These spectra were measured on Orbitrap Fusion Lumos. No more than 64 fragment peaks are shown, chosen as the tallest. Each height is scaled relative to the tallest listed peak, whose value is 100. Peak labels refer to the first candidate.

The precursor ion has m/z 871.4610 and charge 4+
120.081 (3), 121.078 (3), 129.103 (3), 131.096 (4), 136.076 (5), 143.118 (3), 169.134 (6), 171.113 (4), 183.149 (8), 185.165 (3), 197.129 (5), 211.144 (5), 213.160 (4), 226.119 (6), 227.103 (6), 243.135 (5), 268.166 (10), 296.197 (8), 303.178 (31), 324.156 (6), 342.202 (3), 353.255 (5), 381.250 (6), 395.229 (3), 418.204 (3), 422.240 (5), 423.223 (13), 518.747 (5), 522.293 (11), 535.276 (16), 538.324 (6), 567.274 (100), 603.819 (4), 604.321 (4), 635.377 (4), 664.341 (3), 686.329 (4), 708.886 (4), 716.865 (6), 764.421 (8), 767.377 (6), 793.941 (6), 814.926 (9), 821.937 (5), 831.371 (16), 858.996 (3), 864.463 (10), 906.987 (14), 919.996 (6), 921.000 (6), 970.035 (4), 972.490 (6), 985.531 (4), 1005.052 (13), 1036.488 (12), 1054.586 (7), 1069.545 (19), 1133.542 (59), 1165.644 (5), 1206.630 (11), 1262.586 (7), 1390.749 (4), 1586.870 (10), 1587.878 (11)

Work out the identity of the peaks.
303.178 → y2
418.204 → y3
664.341 → y5
1036.488 → y8
518.747 → y8(2+)
1133.542 → y9
567.274 → y9(2+)
1262.586 → y10
171.113 → b2
268.166 → b3
381.250 → b4
1165.644 → b11
1390.749 → b13
1586.870 → b15
793.941 → b15(2+)
906.987 → b17(2+)
1005.052 → b19(2+)
1054.586 → b20(2+)
972.490 → y8-CH4SO
1069.545 → y9-CH4SO
535.276 → y9-CH4SO(2+)
143.118 → a2
353.255 → a4
169.134 → int. PV-CO
183.149 → int. PI-CO
185.165 → int. VL-CO
197.129 → int. PV
211.144 → int. PI
213.160 → int. VL
226.119 → int. PQ
227.103 → int. PE
243.135 → int. LE
296.197 → int. PVV
324.156 → int. PEP
342.202 → int. VLE
422.240 → int. VPQP
423.223 → int. PVPE
522.293 → int. PEPVV
538.324 → int. PVVLE
635.377 → int. PEPVVL
686.329 → int. PPS(ph)PVK
120.081 → F immonium
1587.878 → b15+i

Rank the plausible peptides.
VAPIPPS(ph)PVKVPQPVPEPVVLEPPQM(ox)FVDQR [secure, 99%]

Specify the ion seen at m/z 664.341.
The peak at m/z 664.341 comes from y5, that is, the last 5 residues (FVDQR), charge 1+.